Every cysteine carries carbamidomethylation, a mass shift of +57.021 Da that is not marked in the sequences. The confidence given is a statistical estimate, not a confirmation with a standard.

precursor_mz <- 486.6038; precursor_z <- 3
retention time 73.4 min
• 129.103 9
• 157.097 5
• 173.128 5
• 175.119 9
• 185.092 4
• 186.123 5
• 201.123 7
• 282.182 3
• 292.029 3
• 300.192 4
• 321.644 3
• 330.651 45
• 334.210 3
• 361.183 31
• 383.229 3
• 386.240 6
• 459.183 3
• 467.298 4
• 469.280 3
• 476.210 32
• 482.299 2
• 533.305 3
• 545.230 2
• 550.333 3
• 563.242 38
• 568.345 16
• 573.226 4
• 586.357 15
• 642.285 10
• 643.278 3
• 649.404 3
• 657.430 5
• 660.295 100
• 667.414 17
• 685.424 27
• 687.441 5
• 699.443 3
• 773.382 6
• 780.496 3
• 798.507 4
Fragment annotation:
| m/z | ion |
|---|---|
| 157.097 | internal PS-CO |
| 173.128 | internal TV-CO |
| 175.119 | y1 |
| 185.092 | internal PS |
| 186.123 | b2 |
| 201.123 | internal TV |
| 282.182 | internal TVV-H2O |
| 300.192 | internal TVV |
| 321.644 | y6-H2O^2 |
| 330.651 | y6^2 |
| 334.210 | b7-H2O^2 |
| 361.183 | y3 |
| 386.240 | b4 |
| 459.183 | y4-NH3 |
| 467.298 | b5-H2O |
| 476.210 | y4 |
| 545.230 | y5-H2O |
| 563.242 | y5 |
| 568.345 | b6-H2O |
| 586.357 | b6 |
| 642.285 | y6-H2O |
| 657.430 | a7 |
| 660.295 | y6 |
| 667.414 | b7-H2O |
| 685.424 | b7 |
| 773.382 | y7 |
| 780.496 | b8-H2O |
| 798.507 | b8 |
Candidate: GKTVVTVLPSN[Deamidated]GER
P(correct): 99%
Molecular formula: C62H108N18O22
Error: +0.7 ppm
Share of listed intensity explained: 90%
Backbone bonds with an ion: 9 of 13
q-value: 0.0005
Species: Staphylococcus aureus
Neutral mass: 1456.790 Da

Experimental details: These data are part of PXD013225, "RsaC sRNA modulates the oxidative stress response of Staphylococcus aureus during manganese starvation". Sampled organism(s): Staphylococcus aureus. The study examines how the atypical small RNA RsaC of Staphylococcus aureus controls the oxidative stress response, manganese import and nutritional immunity. Label-free proteomics compared cytoplasmic proteins of tested strains grown for 6 h in BHI or in manganese-depleted (chelex-treated) BHI with or without added MnCl2. Recorded for this sample: material: cytoplasmic proteins; method: label-free nanoLC-MS/MS. Proteolysis was carried out with trypsin.